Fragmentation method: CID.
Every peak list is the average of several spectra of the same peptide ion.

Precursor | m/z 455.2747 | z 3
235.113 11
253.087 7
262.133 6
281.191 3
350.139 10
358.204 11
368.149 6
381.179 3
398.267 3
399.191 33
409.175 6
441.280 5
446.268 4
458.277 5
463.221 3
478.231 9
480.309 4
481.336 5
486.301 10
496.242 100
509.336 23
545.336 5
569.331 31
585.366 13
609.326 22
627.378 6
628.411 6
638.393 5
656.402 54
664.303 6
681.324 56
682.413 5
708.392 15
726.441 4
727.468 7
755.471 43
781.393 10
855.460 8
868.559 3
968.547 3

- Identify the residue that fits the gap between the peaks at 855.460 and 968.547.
  The separation is 113.087, consistent with leucine or isoleucine (L/I) at residue mass 113.084.

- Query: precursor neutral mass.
  Subtract 1.00728 from the m/z and multiply the result by 3: 1362.802 Da.

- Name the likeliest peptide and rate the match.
  1) GLKPLFVIPHDK (confidence 0.99)

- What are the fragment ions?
  496.242 -> y4, 656.402 -> b6, 755.471 -> b7, 399.191 -> y3, 509.336 -> b5, 609.326 -> y5, 708.392 -> y6, 358.204 -> PLF internal, 235.113 -> PH internal, 486.301 -> KPLF internal, 350.139 -> PHD internal, 478.231 -> y4-H2O, 855.460 -> y7, 727.468 -> a7, 253.087 -> HD internal, 628.411 -> a6, 262.133 -> y2, 481.336 -> a5, 638.393 -> b6-H2O, 381.179 -> y3-H2O, 868.559 -> b8, 281.191 -> b3-H2O, 463.221 -> IPHD internal, 968.547 -> y8

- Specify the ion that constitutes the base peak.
  The identity of the m/z 496.242 peak is y4: the last 4 residues (PHDK), charge 1+.

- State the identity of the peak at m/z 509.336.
  The peak at m/z 509.336 belongs to b5, i.e. the first 5 residues (GLKPL), charge 1+.